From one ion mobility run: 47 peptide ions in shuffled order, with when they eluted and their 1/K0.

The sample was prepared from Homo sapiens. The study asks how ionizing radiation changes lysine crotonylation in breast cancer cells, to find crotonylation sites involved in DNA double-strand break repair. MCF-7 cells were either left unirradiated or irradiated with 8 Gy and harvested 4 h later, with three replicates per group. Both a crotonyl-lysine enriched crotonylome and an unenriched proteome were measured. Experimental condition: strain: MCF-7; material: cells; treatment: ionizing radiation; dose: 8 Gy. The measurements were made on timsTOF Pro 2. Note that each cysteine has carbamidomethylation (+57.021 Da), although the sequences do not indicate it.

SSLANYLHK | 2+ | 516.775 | 14.0 min | 0.861
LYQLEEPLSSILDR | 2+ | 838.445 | 72.8 min | 1.104
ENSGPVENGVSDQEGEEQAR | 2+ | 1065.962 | 10.4 min | 1.151
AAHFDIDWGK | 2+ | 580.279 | 29.1 min | 0.907
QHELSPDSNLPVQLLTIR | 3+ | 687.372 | 61.2 min | 0.881
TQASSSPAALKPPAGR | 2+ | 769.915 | 8.7 min | 1.070
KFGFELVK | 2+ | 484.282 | 29.0 min | 0.852
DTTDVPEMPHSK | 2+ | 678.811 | 12.6 min | 0.970
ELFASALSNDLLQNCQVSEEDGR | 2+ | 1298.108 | 68.0 min | 1.307
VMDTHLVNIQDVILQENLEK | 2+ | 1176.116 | 66.3 min | 1.298
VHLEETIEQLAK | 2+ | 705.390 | 38.4 min | 1.048
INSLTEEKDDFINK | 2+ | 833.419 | 24.6 min | 1.116
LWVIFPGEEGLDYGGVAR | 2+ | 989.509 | 78.6 min | 1.183
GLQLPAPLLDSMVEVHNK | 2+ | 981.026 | 69.1 min | 1.247
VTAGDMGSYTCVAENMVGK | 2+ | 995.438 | 49.8 min | 1.170
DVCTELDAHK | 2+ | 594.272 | 9.9 min | 0.905
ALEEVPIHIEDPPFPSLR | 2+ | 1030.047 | 67.2 min | 1.234
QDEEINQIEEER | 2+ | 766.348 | 19.4 min | 1.008
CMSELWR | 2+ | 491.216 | 19.2 min | 0.839
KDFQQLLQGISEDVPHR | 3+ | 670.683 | 55.1 min | 0.927
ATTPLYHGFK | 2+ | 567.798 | 13.4 min | 0.912
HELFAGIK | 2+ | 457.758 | 17.4 min | 0.832
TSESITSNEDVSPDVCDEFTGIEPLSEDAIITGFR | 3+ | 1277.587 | 81.6 min | 1.129
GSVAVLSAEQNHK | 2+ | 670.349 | 8.0 min | 1.009
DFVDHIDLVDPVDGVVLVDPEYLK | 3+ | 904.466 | 84.2 min | 1.008
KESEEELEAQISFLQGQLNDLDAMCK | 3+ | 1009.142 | 79.0 min | 1.038
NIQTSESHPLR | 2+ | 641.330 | 5.9 min | 0.968
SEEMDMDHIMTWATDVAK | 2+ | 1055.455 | 69.8 min | 1.224
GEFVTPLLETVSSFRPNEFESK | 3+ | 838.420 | 78.3 min | 0.954
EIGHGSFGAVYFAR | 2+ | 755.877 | 35.1 min | 1.036
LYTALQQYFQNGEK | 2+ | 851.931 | 50.3 min | 1.109
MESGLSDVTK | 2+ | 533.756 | 12.4 min | 0.861
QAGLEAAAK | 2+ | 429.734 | 3.0 min | 0.808
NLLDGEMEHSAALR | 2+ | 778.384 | 32.7 min | 1.074
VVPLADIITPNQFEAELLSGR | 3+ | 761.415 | 84.7 min | 0.933
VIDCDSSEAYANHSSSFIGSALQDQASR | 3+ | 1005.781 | 42.8 min | 1.065
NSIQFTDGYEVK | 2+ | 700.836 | 30.7 min | 1.010
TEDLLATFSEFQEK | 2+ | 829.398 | 68.0 min | 1.083
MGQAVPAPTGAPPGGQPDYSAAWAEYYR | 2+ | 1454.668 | 56.9 min | 1.348
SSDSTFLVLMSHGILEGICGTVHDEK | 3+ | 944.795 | 79.5 min | 1.186
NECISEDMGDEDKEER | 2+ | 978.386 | 10.3 min | 1.135
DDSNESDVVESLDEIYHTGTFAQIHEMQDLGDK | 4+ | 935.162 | 77.5 min | 1.009
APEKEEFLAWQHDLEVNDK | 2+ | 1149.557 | 42.7 min | 1.292
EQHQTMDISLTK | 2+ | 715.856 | 16.4 min | 1.002
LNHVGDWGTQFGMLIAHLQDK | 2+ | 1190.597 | 72.4 min | 1.340
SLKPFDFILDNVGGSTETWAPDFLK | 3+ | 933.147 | 84.7 min | 1.013
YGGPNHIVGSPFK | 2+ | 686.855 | 20.9 min | 0.995